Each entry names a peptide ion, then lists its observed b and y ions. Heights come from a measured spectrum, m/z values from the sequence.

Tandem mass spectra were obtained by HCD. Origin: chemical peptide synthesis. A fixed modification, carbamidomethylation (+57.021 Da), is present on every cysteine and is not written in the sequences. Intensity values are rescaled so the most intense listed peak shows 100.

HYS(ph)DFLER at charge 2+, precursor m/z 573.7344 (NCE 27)
(301.130, 100) [b2];(564.314, 54) [y4]
(846.339, 41) [y6];(175.119, 36) [y1]
(679.341, 32) [y5];(583.155, 22) [b4]
(1009.403, 17) [y7];(304.162, 12) [y2]
(972.350, 12) [b7];(730.223, 9) [b5]
(843.307, 9) [b6];(417.246, 8) [y3]
(468.128, 4) [b3];(505.205, 2) [y7^2+]

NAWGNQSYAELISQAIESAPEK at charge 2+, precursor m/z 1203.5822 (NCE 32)
(373.208, 100) [y3];(1059.532, 88) [y10]
(660.320, 47) [y6];(372.167, 39) [b3]
(531.277, 38) [y5];(1172.616, 38) [y11]
(1485.780, 34) [y14];(1285.700, 33) [y12]
(844.441, 32) [y8];(1414.742, 30) [y13]
(444.245, 26) [y4];(1648.843, 25) [y15]
(773.404, 24) [y7];(186.087, 18) [b2]
(1735.875, 18) [y16];(429.188, 17) [b4]
(972.500, 12) [y9];(147.113, 10) [y1]
(671.290, 10) [b6];(543.231, 9) [b5]
(276.155, 7) [y2];(758.322, 6) [b7]
(921.385, 5) [b8];(1121.465, 5) [b10]

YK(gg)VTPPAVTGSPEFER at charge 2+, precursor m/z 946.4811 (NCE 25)
(1286.638, 100) [y12];(606.325, 40) [b4]
(643.822, 38) [y12^2+];(1387.685, 35) [y13]
(505.277, 23) [b3];(1486.754, 23) [y14]
(406.208, 18) [b2];(922.427, 14) [y8]
(1189.585, 10) [y11];(970.536, 8) [b8]
(677.325, 5) [y5];(821.379, 5) [y7]
(1021.495, 4) [y9];(703.377, 3) [b5]
(864.949, 3) [y15^2+];(871.467, 3) [b7]
(694.346, 2) [y13^2+];(764.357, 2) [y6]
(1071.583, 2) [b9];(1215.637, 2) [b11]
(175.119, 1) [y1];(451.230, 1) [y3]
(1092.532, 1) [y10]

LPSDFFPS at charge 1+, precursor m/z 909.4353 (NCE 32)
(203.103, 100) [y2];(560.271, 97) [b5]
(413.203, 86) [b4];(707.340, 62) [b6]
(350.171, 31) [y3];(211.144, 30) [b2]
(298.176, 14) [b3];(796.351, 7) [y7]
(804.393, 4) [b7]

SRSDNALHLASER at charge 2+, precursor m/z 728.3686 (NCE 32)
(446.199, 100) [b4];(1010.538, 87) [y9]
(175.119, 79) [y1];(441.215, 44) [b8^2+]
(712.374, 43) [y6];(1212.597, 43) [y11]
(1281.618, 35) [b12];(744.363, 34) [b7]
(575.315, 25) [y5];(462.231, 24) [y4]
(497.757, 24) [b9^2+];(533.275, 22) [b10^2+]
(881.422, 20) [b8];(896.495, 19) [y8]
(825.458, 18) [y7];(244.140, 16) [b2]
(994.506, 15) [b9];(560.242, 12) [b5]
(641.313, 11) [b12^2+];(606.802, 10) [y11^2+]
(1125.565, 10) [y10];(391.194, 9) [y3]
(1065.544, 9) [b10];(576.791, 7) [b11^2+]
(684.853, 7) [y12^2+];(331.172, 6) [b3]
(505.773, 6) [y9^2+];(304.162, 4) [y2]
(631.279, 4) [b6];(356.690, 3) [y6^2+]

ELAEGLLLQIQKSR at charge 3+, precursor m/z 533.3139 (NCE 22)
(578.364, 100) [y10^2+];(678.404, 61) [y12^2+]
(642.885, 45) [y11^2+];(493.311, 31) [y8^2+]
(436.769, 12) [y7^2+];(549.853, 10) [y9^2+]
(243.134, 7) [b2];(380.227, 5) [y6^2+]
(316.198, 2) [y5^2+];(734.946, 2) [y13^2+]

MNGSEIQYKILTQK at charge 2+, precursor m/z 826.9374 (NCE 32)
(893.545, 100) [y7];(376.219, 97) [y3]
(1021.604, 85) [y8];(489.303, 76) [y4]
(704.396, 71) [y12^2+];(1134.688, 68) [y9]
(602.387, 61) [y5];(730.482, 61) [y6]
(761.417, 58) [y13^2+];(246.091, 49) [b2]
(147.113, 41) [y1];(1407.784, 39) [y12]
(1164.572, 36) [b10];(275.171, 35) [y2]
(303.112, 34) [b3];(519.187, 31) [b5]
(1263.731, 25) [y10];(1277.656, 20) [b11]
(923.393, 17) [b8];(1051.488, 16) [b9]
(760.329, 15) [b7];(390.144, 14) [b4]
(675.885, 8) [y11^2+];(1350.763, 8) [y11]
(567.848, 7) [y9^2+];(632.271, 5) [b6]
(632.369, 5) [y10^2+];(1378.703, 5) [b12]

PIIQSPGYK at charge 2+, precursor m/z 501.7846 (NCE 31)
(792.425, 100) [y7];(211.144, 54) [b2]
(464.250, 47) [y4];(551.282, 31) [y5]
(905.509, 27) [y8];(679.341, 25) [y6]
(324.228, 7) [b3];(147.113, 6) [y1]
(310.176, 4) [y2];(367.198, 3) [y3]
(452.287, 3) [b4];(693.393, 3) [b7]
(396.716, 2) [y7^2+];(539.319, 2) [b5]

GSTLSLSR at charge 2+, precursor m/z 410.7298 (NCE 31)
(462.267, 100) [y4];(575.351, 40) [y5]
(676.399, 17) [y6];(375.235, 16) [y3]
(262.151, 12) [y2];(175.119, 11) [y1]
(145.061, 5) [b2];(246.108, 2) [b3]
(288.179, 2) [y5^2+]

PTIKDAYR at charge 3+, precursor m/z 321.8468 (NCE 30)
(524.246, 100) [y4];(652.341, 99) [y5]
(409.219, 91) [y3];(175.119, 75) [y1]
(338.182, 37) [y2];(199.108, 27) [b2]
(326.674, 26) [y5^2+];(433.740, 9) [y7^2+]
(278.160, 7) [b5^2+];(383.216, 7) [y6^2+]
(765.425, 4) [y6];(312.192, 3) [b3]

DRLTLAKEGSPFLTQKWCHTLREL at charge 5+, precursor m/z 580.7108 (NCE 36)
(670.388, 100) [b6];(736.377, 66) [y11^2+]
(132.102, 61) [y1];(599.351, 58) [b5]
(631.377, 55) [y5];(536.293, 53) [b10^2+]
(486.267, 46) [b4];(658.354, 37) [b12^2+]
(621.824, 35) [y9^2+];(530.330, 31) [y4]
(768.436, 28) [y6];(928.467, 28) [y7]
(1114.546, 25) [y8];(792.919, 24) [y12^2+]
(417.246, 20) [y3];(610.322, 18) [y14^3+]
(464.267, 17) [b8^2+];(1115.576, 17) [y18^2+]
(492.777, 15) [b9^2+];(272.135, 12) [b2]
(866.454, 12) [y13^2+];(384.722, 11) [y6^2+]
(385.219, 10) [b3];(584.820, 9) [b11^2+]
(798.483, 9) [b7];(914.980, 8) [y14^2+]
(528.949, 7) [y12^3+];(557.777, 7) [y8^2+]
(685.854, 7) [y10^2+];(1242.641, 7) [y9]

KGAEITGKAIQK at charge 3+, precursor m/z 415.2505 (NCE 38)
(147.113, 100) [y1];(257.161, 100) [b3]
(386.203, 100) [b4];(186.124, 85) [b2]
(459.293, 85) [y4];(745.457, 70) [y7]
(644.409, 60) [y6];(275.171, 55) [y2]
(499.287, 45) [b5];(388.255, 40) [y3]
(657.357, 35) [b7];(428.748, 20) [b9^2+]
(587.388, 20) [y5];(600.335, 20) [b6]
(858.541, 20) [y8];(373.232, 15) [y7^2+]
(558.325, 15) [y11^2+];(785.452, 10) [b8]
(856.489, 10) [b9]

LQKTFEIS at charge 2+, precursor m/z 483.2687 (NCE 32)
(747.404, 100) [b6];(106.050, 53) [y1]
(724.388, 45) [y6];(242.150, 42) [b2]
(219.134, 30) [y2];(374.205, 15) [b6^2+]
(471.293, 12) [b4];(370.245, 11) [b3]
(852.446, 11) [y7];(618.361, 6) [b5]
(860.488, 6) [b7];(430.747, 3) [b7^2+]
(348.177, 1) [y3]